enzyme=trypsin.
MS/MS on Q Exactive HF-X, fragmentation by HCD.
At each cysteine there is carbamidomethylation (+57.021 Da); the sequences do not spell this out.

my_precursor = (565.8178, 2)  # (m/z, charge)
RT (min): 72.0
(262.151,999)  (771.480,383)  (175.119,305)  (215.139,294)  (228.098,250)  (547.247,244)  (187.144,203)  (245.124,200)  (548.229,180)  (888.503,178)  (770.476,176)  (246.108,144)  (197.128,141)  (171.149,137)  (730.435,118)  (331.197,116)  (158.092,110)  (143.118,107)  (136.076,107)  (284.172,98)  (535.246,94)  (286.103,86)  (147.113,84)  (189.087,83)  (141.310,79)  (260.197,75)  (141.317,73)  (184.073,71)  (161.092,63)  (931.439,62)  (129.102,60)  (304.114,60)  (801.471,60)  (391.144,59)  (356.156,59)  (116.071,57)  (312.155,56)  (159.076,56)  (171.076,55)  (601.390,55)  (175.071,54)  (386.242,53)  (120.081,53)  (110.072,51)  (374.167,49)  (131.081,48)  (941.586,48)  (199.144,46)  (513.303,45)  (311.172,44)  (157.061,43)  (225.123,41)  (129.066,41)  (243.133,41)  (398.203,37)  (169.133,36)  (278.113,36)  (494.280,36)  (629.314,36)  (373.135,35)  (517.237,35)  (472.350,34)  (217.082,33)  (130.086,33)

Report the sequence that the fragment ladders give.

The precursor has m/z 565.8178 and charge 2+, which gives a neutral mass of 1129.621 Da.

Here is the y series, read from the C-terminus and starting from water plus a proton (19.018):
y1 147.113: +128.095 = K
y2 260.197: +113.084 = L/I
y4 472.350: +212.153 = perhaps L/I + V (order unknown)
y5 601.390: +129.040 = E
y6 730.435: +129.045 = E
y7 801.471: +71.036 = A
y8 888.503: +87.032 = S
Subtracting the last y ion from MH+: 242.13 = perhaps E + L/I, or K + N (order unknown)

So far the sequence reads {242.13}SAEE{212.153}LK, with masses in place of the unread parts. I and L are not distinguished.

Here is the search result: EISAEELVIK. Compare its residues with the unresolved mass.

242.13 = EI (calculated 242.127)
212.153 = LV (calculated 212.152)
Calculated mass 1129.623 Da; observed 1129.621 Da.

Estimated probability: 0.99
Marked peaks:
y1-H2O 129.10
y1-NH3 130.09
y1 147.11
a2 215.14
b2-H2O 225.12
b2 243.13
y2 260.20
b3-H2O 312.16
y4 472.35
y5 601.39
y6 730.44
y7 801.47
y8 888.50